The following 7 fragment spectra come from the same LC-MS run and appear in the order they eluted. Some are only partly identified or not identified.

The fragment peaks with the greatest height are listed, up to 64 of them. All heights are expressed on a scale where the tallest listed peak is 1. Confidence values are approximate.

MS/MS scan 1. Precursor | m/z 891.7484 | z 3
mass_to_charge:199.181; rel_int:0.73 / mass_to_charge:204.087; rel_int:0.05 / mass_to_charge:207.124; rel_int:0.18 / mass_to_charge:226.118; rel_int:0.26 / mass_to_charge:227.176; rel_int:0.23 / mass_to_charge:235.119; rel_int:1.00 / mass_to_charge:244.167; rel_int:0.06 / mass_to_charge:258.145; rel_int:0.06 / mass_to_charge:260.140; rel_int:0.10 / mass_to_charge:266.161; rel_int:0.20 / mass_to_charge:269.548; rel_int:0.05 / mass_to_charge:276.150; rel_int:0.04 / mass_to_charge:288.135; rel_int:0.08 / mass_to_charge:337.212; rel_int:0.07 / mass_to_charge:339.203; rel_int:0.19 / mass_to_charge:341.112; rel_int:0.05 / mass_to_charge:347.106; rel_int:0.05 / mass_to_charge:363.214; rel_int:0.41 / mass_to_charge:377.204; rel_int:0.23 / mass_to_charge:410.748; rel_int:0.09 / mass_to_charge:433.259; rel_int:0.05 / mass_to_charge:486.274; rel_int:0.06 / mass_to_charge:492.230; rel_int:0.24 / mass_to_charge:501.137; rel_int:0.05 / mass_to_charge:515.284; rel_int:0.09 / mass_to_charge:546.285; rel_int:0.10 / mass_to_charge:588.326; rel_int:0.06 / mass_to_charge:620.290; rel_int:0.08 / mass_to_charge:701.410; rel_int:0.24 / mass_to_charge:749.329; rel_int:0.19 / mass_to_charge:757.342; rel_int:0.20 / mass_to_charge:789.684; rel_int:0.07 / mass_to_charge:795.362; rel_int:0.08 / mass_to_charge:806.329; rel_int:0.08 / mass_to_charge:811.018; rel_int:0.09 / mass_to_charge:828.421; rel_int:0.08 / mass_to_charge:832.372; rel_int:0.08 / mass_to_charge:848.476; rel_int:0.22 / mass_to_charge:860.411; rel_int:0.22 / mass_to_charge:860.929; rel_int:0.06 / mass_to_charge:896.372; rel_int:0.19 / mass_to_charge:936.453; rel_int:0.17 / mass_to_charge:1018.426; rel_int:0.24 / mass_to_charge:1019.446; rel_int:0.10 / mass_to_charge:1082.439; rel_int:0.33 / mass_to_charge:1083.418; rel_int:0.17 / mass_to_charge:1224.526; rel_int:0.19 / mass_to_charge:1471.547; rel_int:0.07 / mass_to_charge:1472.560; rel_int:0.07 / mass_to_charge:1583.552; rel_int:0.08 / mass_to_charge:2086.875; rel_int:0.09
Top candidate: LLPHKPQLFQDNC[Carbamidomethyl]GEM[Oxidation]EQDTEK [strong]
PTMs: carbamidomethylation on C13 and oxidation on M16; Molecular formula: C113H177N31O40S2; Monoisotopic mass: 2672.2211 Da; Error: +0.9 ppm; Cleavages seen: 9 of 21; Protein: Endonuclease domain-containing 1 protein (Endod1, Q8C522); Residues whose order the peaks leave open: P3-Q10, D11-C13, G14-E15, E21-K22
Fragment ions:
mass_to_charge:199.181; rel_int:0.73; ion:a2 / mass_to_charge:204.087; rel_int:0.05; ion:unknown / mass_to_charge:207.124; rel_int:0.18; ion:unknown / mass_to_charge:226.118; rel_int:0.26; ion:unknown / mass_to_charge:227.176; rel_int:0.23; ion:b2 / mass_to_charge:235.119; rel_int:1.00; ion:unknown / mass_to_charge:244.167; rel_int:0.06; ion:unknown / mass_to_charge:258.145; rel_int:0.06; ion:y2-H2O / mass_to_charge:260.140; rel_int:0.10; ion:unknown / mass_to_charge:266.161; rel_int:0.20; ion:unknown / mass_to_charge:269.548; rel_int:0.05; ion:unknown / mass_to_charge:276.150; rel_int:0.04; ion:y2 / mass_to_charge:288.135; rel_int:0.08; ion:unknown / mass_to_charge:337.212; rel_int:0.07; ion:unknown / mass_to_charge:339.203; rel_int:0.19; ion:internal PQL / mass_to_charge:341.112; rel_int:0.05; ion:unknown / mass_to_charge:347.106; rel_int:0.05; ion:unknown / mass_to_charge:363.214; rel_int:0.41; ion:internal PHK / mass_to_charge:377.204; rel_int:0.23; ion:y3 / mass_to_charge:410.748; rel_int:0.09; ion:unknown / mass_to_charge:433.259; rel_int:0.05; ion:unknown / mass_to_charge:486.274; rel_int:0.06; ion:internal PQLF / mass_to_charge:492.230; rel_int:0.24; ion:y4 / mass_to_charge:501.137; rel_int:0.05; ion:unknown / mass_to_charge:515.284; rel_int:0.09; ion:unknown / mass_to_charge:546.285; rel_int:0.10; ion:unknown / mass_to_charge:588.326; rel_int:0.06; ion:internal PHKPQ / mass_to_charge:620.290; rel_int:0.08; ion:y5 / mass_to_charge:701.410; rel_int:0.24; ion:internal PHKPQL / mass_to_charge:749.329; rel_int:0.19; ion:y6 / mass_to_charge:757.342; rel_int:0.20; ion:unknown / mass_to_charge:789.684; rel_int:0.07; ion:unknown / mass_to_charge:795.362; rel_int:0.08; ion:unknown / mass_to_charge:806.329; rel_int:0.08; ion:unknown / mass_to_charge:811.018; rel_int:0.09; ion:unknown / mass_to_charge:828.421; rel_int:0.08; ion:unknown / mass_to_charge:832.372; rel_int:0.08; ion:y7-CH4SO / mass_to_charge:848.476; rel_int:0.22; ion:unknown / mass_to_charge:860.411; rel_int:0.22; ion:unknown / mass_to_charge:860.929; rel_int:0.06; ion:unknown / mass_to_charge:896.372; rel_int:0.19; ion:y7 / mass_to_charge:936.453; rel_int:0.17; ion:unknown / mass_to_charge:1018.426; rel_int:0.24; ion:unknown / mass_to_charge:1019.446; rel_int:0.10; ion:unknown / mass_to_charge:1082.439; rel_int:0.33; ion:y9 / mass_to_charge:1083.418; rel_int:0.17; ion:unknown / mass_to_charge:1224.526; rel_int:0.19; ion:unknown / mass_to_charge:1471.547; rel_int:0.07; ion:y12 / mass_to_charge:1472.560; rel_int:0.07; ion:y12 isotope / mass_to_charge:1583.552; rel_int:0.08; ion:unknown / mass_to_charge:2086.875; rel_int:0.09; ion:unknown

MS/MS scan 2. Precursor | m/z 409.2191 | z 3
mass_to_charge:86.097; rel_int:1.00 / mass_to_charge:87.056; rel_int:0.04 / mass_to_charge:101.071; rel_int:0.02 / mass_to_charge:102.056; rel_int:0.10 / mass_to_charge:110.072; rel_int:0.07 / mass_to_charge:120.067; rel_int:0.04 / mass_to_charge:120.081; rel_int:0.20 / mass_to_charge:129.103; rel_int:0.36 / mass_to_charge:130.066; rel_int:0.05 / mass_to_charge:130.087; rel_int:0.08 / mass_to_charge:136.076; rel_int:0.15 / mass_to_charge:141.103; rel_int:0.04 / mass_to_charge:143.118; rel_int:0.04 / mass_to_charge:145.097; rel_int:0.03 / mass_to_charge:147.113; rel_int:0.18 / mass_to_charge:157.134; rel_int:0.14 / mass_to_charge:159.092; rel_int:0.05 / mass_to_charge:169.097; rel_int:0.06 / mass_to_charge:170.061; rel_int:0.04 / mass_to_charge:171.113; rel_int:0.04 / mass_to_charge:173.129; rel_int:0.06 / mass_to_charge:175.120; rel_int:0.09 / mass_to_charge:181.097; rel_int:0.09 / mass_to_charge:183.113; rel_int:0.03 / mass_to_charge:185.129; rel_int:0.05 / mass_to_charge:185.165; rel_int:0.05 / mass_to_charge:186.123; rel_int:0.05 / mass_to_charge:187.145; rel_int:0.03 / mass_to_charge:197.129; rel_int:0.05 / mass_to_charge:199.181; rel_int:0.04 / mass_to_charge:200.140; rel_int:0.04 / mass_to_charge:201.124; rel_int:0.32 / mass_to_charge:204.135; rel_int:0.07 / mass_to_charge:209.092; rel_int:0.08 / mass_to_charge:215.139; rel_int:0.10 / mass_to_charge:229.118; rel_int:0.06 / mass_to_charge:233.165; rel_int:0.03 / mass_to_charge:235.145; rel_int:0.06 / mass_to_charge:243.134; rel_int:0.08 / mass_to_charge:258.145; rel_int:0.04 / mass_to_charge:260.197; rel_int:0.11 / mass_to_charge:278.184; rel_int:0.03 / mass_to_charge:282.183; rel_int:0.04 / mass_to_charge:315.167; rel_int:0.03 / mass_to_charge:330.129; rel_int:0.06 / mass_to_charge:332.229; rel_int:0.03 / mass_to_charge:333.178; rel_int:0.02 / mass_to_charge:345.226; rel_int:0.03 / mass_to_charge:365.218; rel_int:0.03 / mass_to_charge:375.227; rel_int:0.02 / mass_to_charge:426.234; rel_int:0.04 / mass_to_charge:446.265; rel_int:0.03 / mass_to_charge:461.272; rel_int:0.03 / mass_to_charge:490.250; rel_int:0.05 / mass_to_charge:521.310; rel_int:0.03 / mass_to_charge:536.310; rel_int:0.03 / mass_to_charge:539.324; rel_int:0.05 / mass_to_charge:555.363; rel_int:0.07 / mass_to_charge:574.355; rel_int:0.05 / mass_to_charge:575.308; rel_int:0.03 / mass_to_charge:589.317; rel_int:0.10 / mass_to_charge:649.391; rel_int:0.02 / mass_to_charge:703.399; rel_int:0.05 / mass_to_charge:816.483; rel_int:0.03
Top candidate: unknown

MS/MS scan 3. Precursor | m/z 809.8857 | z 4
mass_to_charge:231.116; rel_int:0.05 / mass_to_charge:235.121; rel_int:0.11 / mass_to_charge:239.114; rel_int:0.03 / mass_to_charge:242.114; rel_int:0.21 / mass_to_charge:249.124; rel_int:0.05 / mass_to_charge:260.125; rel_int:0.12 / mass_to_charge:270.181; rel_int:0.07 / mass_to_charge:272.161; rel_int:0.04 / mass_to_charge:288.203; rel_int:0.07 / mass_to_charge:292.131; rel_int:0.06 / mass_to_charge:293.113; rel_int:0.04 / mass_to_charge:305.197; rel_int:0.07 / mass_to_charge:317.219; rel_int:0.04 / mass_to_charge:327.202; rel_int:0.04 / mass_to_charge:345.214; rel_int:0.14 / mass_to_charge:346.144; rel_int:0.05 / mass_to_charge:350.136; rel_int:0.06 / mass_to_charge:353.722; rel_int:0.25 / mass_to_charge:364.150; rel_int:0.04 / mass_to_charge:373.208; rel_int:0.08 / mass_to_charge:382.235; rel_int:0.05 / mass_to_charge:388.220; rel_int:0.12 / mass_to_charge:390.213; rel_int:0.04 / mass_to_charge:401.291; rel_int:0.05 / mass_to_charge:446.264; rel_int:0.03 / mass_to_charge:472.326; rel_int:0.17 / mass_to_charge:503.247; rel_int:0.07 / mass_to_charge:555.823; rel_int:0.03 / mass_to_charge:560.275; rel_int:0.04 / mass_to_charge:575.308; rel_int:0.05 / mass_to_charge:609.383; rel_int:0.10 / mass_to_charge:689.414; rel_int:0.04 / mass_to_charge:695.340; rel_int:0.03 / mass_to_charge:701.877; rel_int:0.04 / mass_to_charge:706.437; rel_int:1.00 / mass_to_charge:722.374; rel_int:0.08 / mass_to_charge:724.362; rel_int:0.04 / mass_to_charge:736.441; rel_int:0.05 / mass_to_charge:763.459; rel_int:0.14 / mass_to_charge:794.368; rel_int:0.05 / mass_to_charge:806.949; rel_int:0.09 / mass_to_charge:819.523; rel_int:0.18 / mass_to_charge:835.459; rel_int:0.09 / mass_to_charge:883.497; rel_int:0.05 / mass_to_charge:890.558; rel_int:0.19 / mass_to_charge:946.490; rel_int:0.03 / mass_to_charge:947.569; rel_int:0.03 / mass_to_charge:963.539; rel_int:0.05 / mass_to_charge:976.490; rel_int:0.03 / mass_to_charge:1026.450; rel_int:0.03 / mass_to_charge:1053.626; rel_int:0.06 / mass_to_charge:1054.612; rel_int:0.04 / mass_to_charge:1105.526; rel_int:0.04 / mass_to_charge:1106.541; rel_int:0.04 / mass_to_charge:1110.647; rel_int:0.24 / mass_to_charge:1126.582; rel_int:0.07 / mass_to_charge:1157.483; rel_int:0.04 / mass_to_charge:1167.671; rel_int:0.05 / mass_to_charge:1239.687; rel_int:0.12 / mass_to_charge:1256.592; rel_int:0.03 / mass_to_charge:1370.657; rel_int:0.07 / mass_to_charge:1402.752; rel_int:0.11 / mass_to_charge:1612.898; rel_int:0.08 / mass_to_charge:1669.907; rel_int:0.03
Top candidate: unassigned

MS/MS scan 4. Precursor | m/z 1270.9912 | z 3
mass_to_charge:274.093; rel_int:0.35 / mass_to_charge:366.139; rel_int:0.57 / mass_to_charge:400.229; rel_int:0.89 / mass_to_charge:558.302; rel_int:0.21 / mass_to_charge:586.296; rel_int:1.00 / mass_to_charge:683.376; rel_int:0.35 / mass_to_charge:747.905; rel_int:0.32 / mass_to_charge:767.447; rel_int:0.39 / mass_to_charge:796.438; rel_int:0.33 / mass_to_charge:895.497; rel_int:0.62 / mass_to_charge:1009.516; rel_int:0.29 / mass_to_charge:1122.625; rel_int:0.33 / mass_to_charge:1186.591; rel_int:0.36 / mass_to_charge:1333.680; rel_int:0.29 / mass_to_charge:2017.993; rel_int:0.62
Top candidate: ADRGSVPIVNLKDEVLSPSWDSLFSGSQGQLQPGAR [weak]
Fragment ions:
mass_to_charge:274.093; rel_int:0.35; ion:unknown / mass_to_charge:366.139; rel_int:0.57; ion:unknown / mass_to_charge:400.229; rel_int:0.89; ion:y4 / mass_to_charge:558.302; rel_int:0.21; ion:a6 / mass_to_charge:586.296; rel_int:1.00; ion:b6 / mass_to_charge:683.376; rel_int:0.35; ion:b13 2+ / mass_to_charge:747.905; rel_int:0.32; ion:b14 2+ / mass_to_charge:767.447; rel_int:0.39; ion:unknown / mass_to_charge:796.438; rel_int:0.33; ion:b8 / mass_to_charge:895.497; rel_int:0.62; ion:b9 / mass_to_charge:1009.516; rel_int:0.29; ion:unknown / mass_to_charge:1122.625; rel_int:0.33; ion:b11 / mass_to_charge:1186.591; rel_int:0.36; ion:unknown / mass_to_charge:1333.680; rel_int:0.29; ion:unknown / mass_to_charge:2017.993; rel_int:0.62; ion:y19

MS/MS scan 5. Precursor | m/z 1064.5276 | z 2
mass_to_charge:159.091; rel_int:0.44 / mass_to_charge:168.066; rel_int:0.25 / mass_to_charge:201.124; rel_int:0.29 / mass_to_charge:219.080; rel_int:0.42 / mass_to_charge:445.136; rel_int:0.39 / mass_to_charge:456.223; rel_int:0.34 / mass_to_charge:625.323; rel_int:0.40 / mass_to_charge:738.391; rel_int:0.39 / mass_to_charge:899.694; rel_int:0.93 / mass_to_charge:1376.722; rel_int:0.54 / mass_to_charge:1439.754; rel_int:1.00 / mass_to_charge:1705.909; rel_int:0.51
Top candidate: DMESLLPLM[Oxidation]NMVIYSIDK [very weak]; else DMESLLPLMNM[Oxidation]VIYSIDK [very weak]
Fragment ions under the best match:
mass_to_charge:159.091; rel_int:0.44; ion:unknown / mass_to_charge:168.066; rel_int:0.25; ion:unknown / mass_to_charge:201.124; rel_int:0.29; ion:internal SL / mass_to_charge:219.080; rel_int:0.42; ion:a2 / mass_to_charge:445.136; rel_int:0.39; ion:b4-H2O / mass_to_charge:456.223; rel_int:0.34; ion:unknown / mass_to_charge:625.323; rel_int:0.40; ion:y5 / mass_to_charge:738.391; rel_int:0.39; ion:y6 / mass_to_charge:899.694; rel_int:0.93; ion:unknown / mass_to_charge:1376.722; rel_int:0.54; ion:unknown / mass_to_charge:1439.754; rel_int:1.00; ion:y12 / mass_to_charge:1705.909; rel_int:0.51; ion:unknown

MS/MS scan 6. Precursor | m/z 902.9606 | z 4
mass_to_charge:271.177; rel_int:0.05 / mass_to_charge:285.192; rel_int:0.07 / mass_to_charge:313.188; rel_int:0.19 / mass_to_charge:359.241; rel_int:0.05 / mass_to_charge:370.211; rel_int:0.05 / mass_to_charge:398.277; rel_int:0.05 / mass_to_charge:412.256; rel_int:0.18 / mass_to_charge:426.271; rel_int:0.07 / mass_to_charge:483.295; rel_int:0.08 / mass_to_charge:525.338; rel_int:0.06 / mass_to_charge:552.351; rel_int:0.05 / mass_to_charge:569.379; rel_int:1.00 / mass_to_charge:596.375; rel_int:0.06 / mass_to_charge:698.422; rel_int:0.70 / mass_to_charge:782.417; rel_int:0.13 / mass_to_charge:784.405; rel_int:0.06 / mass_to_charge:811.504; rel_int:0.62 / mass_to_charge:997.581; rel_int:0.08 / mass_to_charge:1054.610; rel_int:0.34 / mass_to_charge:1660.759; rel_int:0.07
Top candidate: LLGAAVATAETLTFLDAHC[Carbamidomethyl]EC[Carbamidomethyl]FYGWLEPLLAR [strong]
PTMs: carbamidomethylation on C19 and carbamidomethylation on C21; Molecular formula: C165H250N40O47S2; Monoisotopic mass: 3607.7843 Da; Error: +8.0 ppm; Cleavages seen: 9 of 31; Protein: Polypeptide N-acetylgalactosaminyltransferase 3 (Galnt3, P70419); Residues whose order the peaks leave open: L1-A5, T8-Y23, P28-L29, L30-R32
Fragment ions:
mass_to_charge:271.177; rel_int:0.05; ion:unknown / mass_to_charge:285.192; rel_int:0.07; ion:y5 2+ / mass_to_charge:313.188; rel_int:0.19; ion:internal LGAA / mass_to_charge:359.241; rel_int:0.05; ion:y3 / mass_to_charge:370.211; rel_int:0.05; ion:unknown / mass_to_charge:398.277; rel_int:0.05; ion:a5 / mass_to_charge:412.256; rel_int:0.18; ion:unknown / mass_to_charge:426.271; rel_int:0.07; ion:b5 / mass_to_charge:483.295; rel_int:0.08; ion:unknown / mass_to_charge:525.338; rel_int:0.06; ion:b6 / mass_to_charge:552.351; rel_int:0.05; ion:y5-NH3 / mass_to_charge:569.379; rel_int:1.00; ion:y5 / mass_to_charge:596.375; rel_int:0.06; ion:b7 / mass_to_charge:698.422; rel_int:0.70; ion:y6 / mass_to_charge:782.417; rel_int:0.13; ion:unknown / mass_to_charge:784.405; rel_int:0.06; ion:unknown / mass_to_charge:811.504; rel_int:0.62; ion:y7 / mass_to_charge:997.581; rel_int:0.08; ion:y8 / mass_to_charge:1054.610; rel_int:0.34; ion:y9 / mass_to_charge:1660.759; rel_int:0.07; ion:unknown

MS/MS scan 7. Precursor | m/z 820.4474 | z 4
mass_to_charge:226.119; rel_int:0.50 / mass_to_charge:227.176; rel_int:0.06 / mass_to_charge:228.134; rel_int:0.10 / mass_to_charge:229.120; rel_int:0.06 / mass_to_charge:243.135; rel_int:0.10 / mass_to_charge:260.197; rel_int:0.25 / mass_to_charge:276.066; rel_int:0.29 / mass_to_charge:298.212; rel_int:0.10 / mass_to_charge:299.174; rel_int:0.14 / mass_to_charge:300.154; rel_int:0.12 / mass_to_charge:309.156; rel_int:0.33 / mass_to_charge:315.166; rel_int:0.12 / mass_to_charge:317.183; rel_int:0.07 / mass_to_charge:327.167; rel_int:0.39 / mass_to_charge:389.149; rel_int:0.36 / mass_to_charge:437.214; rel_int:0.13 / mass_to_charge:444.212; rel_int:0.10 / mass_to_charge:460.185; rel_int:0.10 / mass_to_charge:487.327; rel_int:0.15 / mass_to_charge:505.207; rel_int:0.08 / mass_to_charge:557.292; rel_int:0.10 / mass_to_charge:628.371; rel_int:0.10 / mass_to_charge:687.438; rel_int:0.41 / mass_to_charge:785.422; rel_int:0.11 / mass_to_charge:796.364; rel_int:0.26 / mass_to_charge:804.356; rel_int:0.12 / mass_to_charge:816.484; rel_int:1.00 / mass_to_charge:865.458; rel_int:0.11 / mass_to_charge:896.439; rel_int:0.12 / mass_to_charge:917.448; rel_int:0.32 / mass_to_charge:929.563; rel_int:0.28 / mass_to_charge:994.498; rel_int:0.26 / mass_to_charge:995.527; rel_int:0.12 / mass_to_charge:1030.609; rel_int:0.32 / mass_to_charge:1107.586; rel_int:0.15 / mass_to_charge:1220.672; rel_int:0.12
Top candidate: GSSLC[Carbamidomethyl]DIAILVVDIMHGLEPQTIESINILK [strong]
PTMs: carbamidomethylation on C5; Molecular formula: C144H244N36O46S2; Monoisotopic mass: 3277.7302 Da; Error: +9.2 ppm; Cleavages seen: 10 of 29; Protein: Eukaryotic translation initiation factor 5B (Eif5b, Q05D44); Residues whose order the peaks leave open: G1-C5, D6-A8, L10-E19, P20-Q21, S25-I26, N27-I28, L29-K30
Fragment ions:
mass_to_charge:226.119; rel_int:0.50; ion:internal PQ / mass_to_charge:227.176; rel_int:0.06; ion:internal IL / mass_to_charge:228.134; rel_int:0.10; ion:internal IN / mass_to_charge:229.120; rel_int:0.06; ion:internal DI / mass_to_charge:243.135; rel_int:0.10; ion:internal LE / mass_to_charge:260.197; rel_int:0.25; ion:y2 / mass_to_charge:276.066; rel_int:0.29; ion:internal C[Carbamidomethyl]D / mass_to_charge:298.212; rel_int:0.10; ion:internal IAI / mass_to_charge:299.174; rel_int:0.14; ion:unknown / mass_to_charge:300.154; rel_int:0.12; ion:internal DIA / mass_to_charge:309.156; rel_int:0.33; ion:unknown / mass_to_charge:315.166; rel_int:0.12; ion:internal SIN / mass_to_charge:317.183; rel_int:0.07; ion:unknown / mass_to_charge:327.167; rel_int:0.39; ion:b4-H2O / mass_to_charge:389.149; rel_int:0.36; ion:internal LC[Carbamidomethyl]D / mass_to_charge:437.214; rel_int:0.13; ion:internal HGLE / mass_to_charge:444.212; rel_int:0.10; ion:internal ESIN / mass_to_charge:460.185; rel_int:0.10; ion:internal C[Carbamidomethyl]DIA / mass_to_charge:487.327; rel_int:0.15; ion:y4 / mass_to_charge:505.207; rel_int:0.08; ion:b5 / mass_to_charge:557.292; rel_int:0.10; ion:unknown / mass_to_charge:628.371; rel_int:0.10; ion:y11 2+ / mass_to_charge:687.438; rel_int:0.41; ion:y6 / mass_to_charge:785.422; rel_int:0.11; ion:unknown / mass_to_charge:796.364; rel_int:0.26; ion:unknown / mass_to_charge:804.356; rel_int:0.12; ion:b8 / mass_to_charge:816.484; rel_int:1.00; ion:y7 / mass_to_charge:865.458; rel_int:0.11; ion:unknown / mass_to_charge:896.439; rel_int:0.12; ion:unknown / mass_to_charge:917.448; rel_int:0.32; ion:b9 / mass_to_charge:929.563; rel_int:0.28; ion:y8 / mass_to_charge:994.498; rel_int:0.26; ion:unknown / mass_to_charge:995.527; rel_int:0.12; ion:unknown / mass_to_charge:1030.609; rel_int:0.32; ion:y9 / mass_to_charge:1107.586; rel_int:0.15; ion:unknown / mass_to_charge:1220.672; rel_int:0.12; ion:unknown

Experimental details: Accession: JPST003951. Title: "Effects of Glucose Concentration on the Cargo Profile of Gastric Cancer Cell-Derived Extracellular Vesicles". The specimen is from Mus musculus. Conditions of this sample: strain: GAN-KP gastric cancer cells; material: extracellular vesicles from conditioned medium. The peptides come from proteins digested with trypsin. Note that the instrument was Q Exactive.